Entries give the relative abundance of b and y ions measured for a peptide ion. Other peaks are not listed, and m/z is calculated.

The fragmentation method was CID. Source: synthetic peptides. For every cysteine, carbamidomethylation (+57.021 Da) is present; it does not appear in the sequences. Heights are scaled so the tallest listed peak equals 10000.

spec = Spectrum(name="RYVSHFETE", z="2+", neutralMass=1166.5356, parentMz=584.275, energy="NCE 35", peak_list=[(460.225,10000,"b7++"),(510.749,6602,"b8++"),(643.331,4199,"b5"),(790.399,2200,"b6"),(919.442,2000,"b7"),(395.703,1700,"b6++"),(249.108,1200,"y2"),(322.169,1200,"b5++"),(419.240,800,"b3"),(506.272,700,"b4"),(525.219,600,"y4"),(378.151,500,"y3"),(749.310,500,"y6"),(662.278,400,"y5"),(1011.442,200,"y8")])

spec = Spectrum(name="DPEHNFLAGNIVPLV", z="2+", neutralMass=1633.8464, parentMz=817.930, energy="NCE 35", peak_list=[(1307.638,10000,"b12"),(328.223,3601,"y3"),(759.391,2200,"b14++"),(1208.569,1100,"b11"),(924.421,800,"b8"),(427.292,600,"y4"),(604.788,600,"b11++"),(654.419,400,"y6"),(702.849,400,"b13++"),(711.440,400,"y7"),(853.384,400,"b7"),(782.477,300,"y8"),(740.300,200,"b6"),(981.442,200,"b9"),(1095.485,200,"b10"),(548.246,100,"b10++")])

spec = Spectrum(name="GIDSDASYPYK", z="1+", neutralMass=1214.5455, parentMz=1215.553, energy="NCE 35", peak_list=[(930.420,10000,"y8"),(728.361,8301,"y6"),(407.229,6602,"y3"),(570.292,3999,"y4"),(657.324,2900,"y5"),(809.331,2200,"b8"),(1045.447,1801,"y9"),(843.388,1000,"y7"),(1069.447,600,"b10"),(646.268,500,"b7"),(488.199,400,"b5"),(559.236,300,"b6"),(906.384,200,"b9")])

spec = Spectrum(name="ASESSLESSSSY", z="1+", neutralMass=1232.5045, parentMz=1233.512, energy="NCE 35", peak_list=[(1052.438,10000,"b11"),(704.310,9185,"b7"),(791.342,7549,"b8"),(878.374,7549,"b9"),(659.252,5308,"y6"),(965.406,5103,"b10"),(772.336,3469,"y7"),(946.400,3062,"y9"),(575.267,2449,"b6"),(859.368,2041,"y8"),(1075.443,2041,"y10"),(530.209,816,"y5"),(462.183,612,"b5"),(1162.475,612,"y11"),(443.177,408,"y4"),(356.145,204,"y3"),(375.151,204,"b4")])

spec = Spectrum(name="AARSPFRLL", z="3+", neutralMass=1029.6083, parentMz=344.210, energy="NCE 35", peak_list=[(444.774,10000,"y7++"),(480.293,9600,"y8++"),(450.264,5098,"b8++"),(401.287,3899,"y3"),(242.137,2600,"b5++"),(323.208,2300,"y5++"),(548.355,2300,"y4"),(393.722,1600,"b7++"),(315.672,1500,"b6++"),(386.215,1400,"b4"),(143.081,600,"b2"),(132.102,500,"y1"),(193.611,400,"b4++"),(245.186,400,"y2"),(645.408,400,"y5"),(299.183,200,"b3"),(366.724,100,"y6++")])

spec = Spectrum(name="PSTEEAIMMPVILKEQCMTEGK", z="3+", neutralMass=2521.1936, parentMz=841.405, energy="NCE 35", peak_list=[(897.935,10000,"y15++"),(990.427,8999,"b9"),(954.477,7300,"y16++"),(1054.517,6401,"y18++"),(1169.562,5400,"y20++"),(1213.078,3201,"y21++"),(1119.038,3000,"y19++"),(766.894,2500,"y13++"),(832.414,2500,"y14++"),(899.460,2200,"b16++"),(982.397,2100,"y8"),(728.346,1801,"b7"),(1110.492,1600,"y9"),(615.262,1400,"b6"),(544.225,1000,"b5"),(859.387,1000,"b8"),(725.296,800,"y6"),(1223.576,700,"y10"),(1532.781,700,"y13"),(415.182,600,"b4"),(1186.548,600,"b11"),(555.750,500,"y9++"),(612.292,500,"y10++"),(668.834,500,"y11++"),(853.354,500,"y7"),(1188.551,500,"b21++"),(434.225,400,"y4"),(1299.632,400,"b12"),(1336.660,400,"y11"),(565.265,300,"y5"),(718.368,300,"y12++"),(1160.041,300,"b20++"),(286.140,200,"b3"),(333.177,200,"y3"),(770.909,200,"b14++"),(979.475,200,"b17++"),(1044.995,200,"b18++"),(1087.480,200,"b10"),(1095.519,200,"b19++"),(1412.716,200,"b13"),(1663.822,200,"y14")])

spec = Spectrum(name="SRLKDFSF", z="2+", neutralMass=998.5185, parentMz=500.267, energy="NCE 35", peak_list=[(600.346,10000,"b5"),(747.415,6558,"b6"),(417.727,6113,"b7++"),(485.319,5557,"b4"),(253.118,4888,"y2"),(400.187,4333,"y3"),(374.211,3223,"b6++"),(166.086,2778,"y1"),(834.447,1888,"b7"),(244.140,1333,"b2"),(756.393,1333,"y6"),(357.224,1000,"b3"),(643.309,444,"y5"),(300.677,333,"b5++"),(456.751,222,"y7++")])

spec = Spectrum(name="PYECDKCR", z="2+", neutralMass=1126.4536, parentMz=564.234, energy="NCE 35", peak_list=[(515.708,10000,"y7++"),(665.224,5400,"b5"),(463.245,4399,"y3"),(738.302,4299,"y5"),(550.197,3899,"b4"),(867.345,3401,"y6"),(953.349,3401,"b7"),(261.123,2100,"b2"),(434.176,1700,"y6++"),(1030.408,1400,"y7"),(335.150,1200,"y2"),(369.655,1200,"y5++"),(390.166,1100,"b3"),(477.178,900,"b7++"),(578.271,400,"y4"),(793.319,300,"b6"),(289.639,200,"y4++")])